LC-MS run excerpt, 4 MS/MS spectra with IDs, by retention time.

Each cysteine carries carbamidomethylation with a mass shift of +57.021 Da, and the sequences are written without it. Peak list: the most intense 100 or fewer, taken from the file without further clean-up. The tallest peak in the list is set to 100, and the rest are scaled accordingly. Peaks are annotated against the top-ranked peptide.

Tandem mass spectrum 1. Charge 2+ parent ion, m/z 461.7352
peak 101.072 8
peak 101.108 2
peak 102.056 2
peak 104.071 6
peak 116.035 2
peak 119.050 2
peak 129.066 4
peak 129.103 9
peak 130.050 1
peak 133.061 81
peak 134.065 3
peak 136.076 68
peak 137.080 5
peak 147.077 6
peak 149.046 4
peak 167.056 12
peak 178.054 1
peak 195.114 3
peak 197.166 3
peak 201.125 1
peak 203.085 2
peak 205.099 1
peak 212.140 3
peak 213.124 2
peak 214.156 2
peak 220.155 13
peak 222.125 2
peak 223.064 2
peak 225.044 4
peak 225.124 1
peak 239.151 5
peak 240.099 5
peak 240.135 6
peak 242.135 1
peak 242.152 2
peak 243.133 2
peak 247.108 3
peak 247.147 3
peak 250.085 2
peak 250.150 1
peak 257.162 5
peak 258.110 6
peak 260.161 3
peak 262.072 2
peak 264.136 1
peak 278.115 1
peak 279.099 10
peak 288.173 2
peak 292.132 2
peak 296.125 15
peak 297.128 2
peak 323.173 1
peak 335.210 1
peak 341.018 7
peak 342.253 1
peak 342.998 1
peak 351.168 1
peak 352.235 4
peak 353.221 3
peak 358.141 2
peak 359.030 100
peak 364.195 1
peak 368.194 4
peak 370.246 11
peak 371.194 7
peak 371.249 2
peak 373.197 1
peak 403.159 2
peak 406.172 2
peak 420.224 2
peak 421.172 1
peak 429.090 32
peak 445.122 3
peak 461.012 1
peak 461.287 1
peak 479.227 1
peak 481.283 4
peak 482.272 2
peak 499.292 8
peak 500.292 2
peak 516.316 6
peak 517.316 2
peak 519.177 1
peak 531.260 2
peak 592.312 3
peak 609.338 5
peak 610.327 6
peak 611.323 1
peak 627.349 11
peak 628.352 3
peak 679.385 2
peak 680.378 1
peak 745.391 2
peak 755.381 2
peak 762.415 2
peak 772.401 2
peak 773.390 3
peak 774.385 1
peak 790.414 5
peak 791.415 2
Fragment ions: 101.07 [immonium Q]; 101.11 [a1+]; 102.06 [immonium E]; 116.04 [y1-NH3+]; 133.06 [y1+]; 134.07 [y1+ 13C]; 136.08 [immonium Y]; 137.08 [immonium Y 13C]; 214.16 [internal QI-CO]; 225.12 [internal IE-H2O]; 239.15 [b2-H2O+]; 240.10 [internal EQ-H2O]; 240.14 [b2-NH3+]; 242.15 [internal QI]; 243.13 [internal IE]; 250.15 [b4++]; 257.16 [b2+]; 258.11 [internal EQ]; 264.14 [internal QY-CO]; 278.12 [y2-H2O+]; 279.10 [y2-NH3+]; 292.13 [internal QY]; 296.13 [y2+]; 297.13 [y2+ 13C]; 342.25 [a3+]; 352.24 [b3-H2O+]; 353.22 [b3-NH3+]; 370.25 [b3+]; 371.19 [internal QIE]; 371.25 [b3+ 13C]; 406.17 [y3-H2O+]; 421.17 [internal EQY]; 481.28 [b4-H2O+]; 499.29 [b4+]; 500.29 [b4+ 13C]; 609.34 [b5-H2O+]; 610.33 [b5-NH3+]; 627.35 [b5+]; 628.35 [b5+ 13C]; 762.42 [a6+]; 772.40 [b6-H2O+]; 773.39 [b6-NH3+]; 790.41 [b6+]; 791.42 [b6+ 13C]
Likeliest peptide: KQIEQYN
Posterior probability: 0.98

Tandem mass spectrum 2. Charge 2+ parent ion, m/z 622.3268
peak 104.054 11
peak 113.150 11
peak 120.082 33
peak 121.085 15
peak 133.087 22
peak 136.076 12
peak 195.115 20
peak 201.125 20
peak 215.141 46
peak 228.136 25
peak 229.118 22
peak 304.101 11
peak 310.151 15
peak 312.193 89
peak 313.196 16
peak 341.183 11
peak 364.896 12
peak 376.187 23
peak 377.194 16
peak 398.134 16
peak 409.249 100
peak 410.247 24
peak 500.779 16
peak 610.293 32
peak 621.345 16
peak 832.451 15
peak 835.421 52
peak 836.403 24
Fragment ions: 195.12 [internal PP]; 215.14 [y2+]; 310.15 [b3+]; 312.19 [y3+]; 313.20 [y3+ 13C]; 409.25 [y4+]; 610.29 [b6+]; 835.42 [b8+]
Likeliest peptide: TAHVNSPQPPPV
Posterior probability: 0.90

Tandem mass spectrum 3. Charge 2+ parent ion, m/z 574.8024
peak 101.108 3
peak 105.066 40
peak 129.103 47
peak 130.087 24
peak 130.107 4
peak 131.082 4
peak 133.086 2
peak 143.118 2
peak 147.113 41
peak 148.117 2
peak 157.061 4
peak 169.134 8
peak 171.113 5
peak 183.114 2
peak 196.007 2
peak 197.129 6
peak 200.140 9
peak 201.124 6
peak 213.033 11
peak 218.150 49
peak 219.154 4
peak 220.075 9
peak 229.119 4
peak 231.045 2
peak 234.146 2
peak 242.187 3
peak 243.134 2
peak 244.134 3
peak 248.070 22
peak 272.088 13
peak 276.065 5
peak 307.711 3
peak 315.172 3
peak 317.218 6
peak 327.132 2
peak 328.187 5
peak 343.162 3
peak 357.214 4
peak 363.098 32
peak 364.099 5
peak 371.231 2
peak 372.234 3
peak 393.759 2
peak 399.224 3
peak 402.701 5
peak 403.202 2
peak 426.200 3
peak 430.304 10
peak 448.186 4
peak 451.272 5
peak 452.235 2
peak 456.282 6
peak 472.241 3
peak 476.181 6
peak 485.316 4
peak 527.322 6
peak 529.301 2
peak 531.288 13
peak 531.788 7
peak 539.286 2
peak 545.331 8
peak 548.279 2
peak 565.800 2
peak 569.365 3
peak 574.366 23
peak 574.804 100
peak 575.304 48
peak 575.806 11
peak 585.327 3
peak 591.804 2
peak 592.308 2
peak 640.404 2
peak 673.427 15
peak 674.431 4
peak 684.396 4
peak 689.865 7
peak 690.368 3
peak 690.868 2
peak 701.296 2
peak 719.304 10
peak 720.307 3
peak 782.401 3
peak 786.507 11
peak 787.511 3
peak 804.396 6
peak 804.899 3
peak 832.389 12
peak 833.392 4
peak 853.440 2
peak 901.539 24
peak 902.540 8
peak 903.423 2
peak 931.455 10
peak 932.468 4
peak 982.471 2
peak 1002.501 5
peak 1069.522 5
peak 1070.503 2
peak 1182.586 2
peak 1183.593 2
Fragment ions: 101.11 [immonium K]; 129.10 [y1-H2O+]; 130.09 [y1-NH3+]; 130.11 [y1-H2O+ 13C]; 143.12 [internal VA-CO]; 147.11 [y1+]; 148.12 [y1+ 13C]; 171.11 [internal VA]; 200.14 [y2-H2O+]; 201.12 [y2-NH3+]; 218.15 [y2+]; 219.15 [y2+ 13C]; 220.08 [a2+]; 229.12 [internal DL]; 242.19 [internal LK]; 248.07 [b2+]; 276.07 [internal CD]; 317.22 [y3+]; 328.19 [internal DLV]; 357.21 [internal DLK]; 363.10 [b3+]; 364.10 [b3+ 13C]; 393.76 [y7++]; 399.22 [internal DLVA]; 430.30 [y4+]; 448.19 [a4+]; 451.27 [y8++]; 456.28 [internal KDLV]; 472.24 [internal DLKD]; 476.18 [b4+]; 527.32 [y5-H2O+]; 531.29 [y9++]; 531.79 [y9++ 13C]; 545.33 [y5+]; 565.80 [p-H2O++]; 574.80 [p++]; 575.30 [p++ 13C]; 575.81 [p++ 13C2]; 673.43 [y6+]; 674.43 [y6+ 13C]; 701.30 [b6-H2O+]; 719.30 [b6+]; 720.31 [b6+ 13C]; 786.51 [y7+]; 787.51 [y7+ 13C]; 804.40 [a7+]; 832.39 [b7+]; 833.39 [b7+ 13C]; 901.54 [y8+]; 902.54 [y8+ 13C]; 931.46 [b8+]; 1002.50 [b9+]
Likeliest peptide: SCDLKDLVAK
Posterior probability: 0.99

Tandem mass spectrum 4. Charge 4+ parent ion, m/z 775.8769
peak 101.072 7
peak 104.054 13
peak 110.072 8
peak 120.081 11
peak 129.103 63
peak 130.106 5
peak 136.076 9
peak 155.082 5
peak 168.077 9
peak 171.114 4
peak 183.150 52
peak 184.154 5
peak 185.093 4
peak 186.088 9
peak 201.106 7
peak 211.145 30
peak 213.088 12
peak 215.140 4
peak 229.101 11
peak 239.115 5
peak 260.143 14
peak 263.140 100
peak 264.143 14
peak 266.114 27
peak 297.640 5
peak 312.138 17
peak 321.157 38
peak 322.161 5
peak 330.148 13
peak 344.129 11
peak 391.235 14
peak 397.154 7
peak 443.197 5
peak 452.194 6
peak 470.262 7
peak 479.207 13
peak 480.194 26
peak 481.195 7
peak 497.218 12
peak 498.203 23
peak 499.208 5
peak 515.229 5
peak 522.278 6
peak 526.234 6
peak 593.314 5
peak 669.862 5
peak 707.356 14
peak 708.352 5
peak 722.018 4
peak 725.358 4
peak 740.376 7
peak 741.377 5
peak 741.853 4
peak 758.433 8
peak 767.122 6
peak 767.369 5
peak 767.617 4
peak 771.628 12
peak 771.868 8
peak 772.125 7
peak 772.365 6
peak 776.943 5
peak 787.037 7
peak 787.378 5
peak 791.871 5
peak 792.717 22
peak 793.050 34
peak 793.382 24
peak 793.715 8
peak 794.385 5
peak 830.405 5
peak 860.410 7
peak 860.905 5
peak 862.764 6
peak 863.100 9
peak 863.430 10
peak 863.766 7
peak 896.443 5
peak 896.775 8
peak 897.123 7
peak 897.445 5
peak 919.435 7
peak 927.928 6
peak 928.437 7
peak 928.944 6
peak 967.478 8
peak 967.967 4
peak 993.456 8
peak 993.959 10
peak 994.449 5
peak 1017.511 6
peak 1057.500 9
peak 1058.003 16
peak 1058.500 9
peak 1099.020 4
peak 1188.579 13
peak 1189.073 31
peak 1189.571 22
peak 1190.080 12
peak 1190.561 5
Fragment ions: 101.07 [a1+]; 104.05 [immonium M]; 110.07 [immonium H]; 120.08 [immonium F]; 155.08 [internal GP]; 168.08 [b2-H2O+]; 183.15 [internal PL-CO]; 184.15 [internal PL-CO 13C]; 185.09 [internal PD-CO]; 186.09 [b2+]; 201.11 [internal PM-CO]; 211.15 [internal PL]; 213.09 [internal PD]; 215.14 [internal TI]; 229.10 [internal PM]; 239.12 [internal HT]; 260.14 [internal MK]; 263.14 [y2+]; 264.14 [y2+ 13C]; 266.11 [b3-NH3+]; 312.14 [internal PMT-H2O]; 330.15 [internal PMT]; 344.13 [internal PDM]; 391.24 [y3+]; 397.15 [b4-NH3+]; 443.20 [internal PDMV]; 497.22 [b5-H2O+]; 498.20 [b5-NH3+]; 499.21 [b5-NH3+ 13C]; 515.23 [b5+]; 522.28 [y4+]; 593.31 [y5+]; 707.36 [b7-H2O+]; 722.02 [y18+++]; 725.36 [b7+]; 740.38 [y6+]; 741.38 [y6+ 13C]; 771.63 [p-NH3++++]; 791.87 [y13++]; 792.72 [y20+++]; 793.05 [y20+++ 13C]; 793.38 [y20+++ 13C2]; 793.72 [y20+++ 13C3]; 830.41 [y21+++]; 860.41 [y14++]; 860.91 [y14++ 13C]; 862.76 [y22+++]; 863.10 [y22+++ 13C]; 863.43 [y22+++ 13C2]; 863.77 [y22+++ 13C3]; 896.44 [y23+++]; 896.78 [y23+++ 13C]; 919.44 [b9-H2O+]; 967.48 [y16++]; 1188.58 [y20++]; 1189.07 [y20++ 13C]; 1189.57 [y20++ 13C2]; 1190.08 [y20++ 13C3]
Likeliest peptide: QGPMTPLPDMVTIHTPKEEEEFAMKPF
Posterior probability: 0.99

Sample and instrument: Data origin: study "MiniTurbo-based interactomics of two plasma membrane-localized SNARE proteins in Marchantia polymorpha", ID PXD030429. The sample material stems from Marchantia polymorpha. The peptides come from proteins digested with trypsin. Recorded with HCD fragmentation (instrument: Q Exactive).